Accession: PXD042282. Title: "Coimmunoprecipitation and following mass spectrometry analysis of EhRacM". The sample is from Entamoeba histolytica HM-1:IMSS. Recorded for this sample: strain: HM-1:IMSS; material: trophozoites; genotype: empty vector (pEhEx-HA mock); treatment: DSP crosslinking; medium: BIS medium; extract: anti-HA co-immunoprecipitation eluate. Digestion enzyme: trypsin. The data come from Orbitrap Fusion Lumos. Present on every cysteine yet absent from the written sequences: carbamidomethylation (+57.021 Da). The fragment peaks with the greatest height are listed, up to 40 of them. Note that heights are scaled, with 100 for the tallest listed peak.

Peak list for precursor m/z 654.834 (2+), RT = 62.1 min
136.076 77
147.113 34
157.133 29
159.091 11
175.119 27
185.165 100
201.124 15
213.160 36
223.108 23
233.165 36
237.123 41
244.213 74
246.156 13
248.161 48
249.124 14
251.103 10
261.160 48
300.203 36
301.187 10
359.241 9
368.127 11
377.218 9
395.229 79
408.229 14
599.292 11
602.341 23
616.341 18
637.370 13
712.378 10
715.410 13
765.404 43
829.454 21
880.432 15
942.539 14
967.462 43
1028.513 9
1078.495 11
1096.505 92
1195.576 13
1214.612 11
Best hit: LVESDYGWIAR 0.99
Chemical formula: C60H89N15O18
Explained intensity: 44%
Bond coverage: 9 of 10
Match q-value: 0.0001
Ion assignments: 185.165 a2, 1096.505 y9, 136.076 immonium Y, 967.462 y8, 765.404 y6, 213.160 b2, 175.119 y1, 602.341 y5, 880.432 y7, 246.156 y2, 1195.576 y10, 159.091 immonium W, 1078.495 y9-H2O, 359.241 y3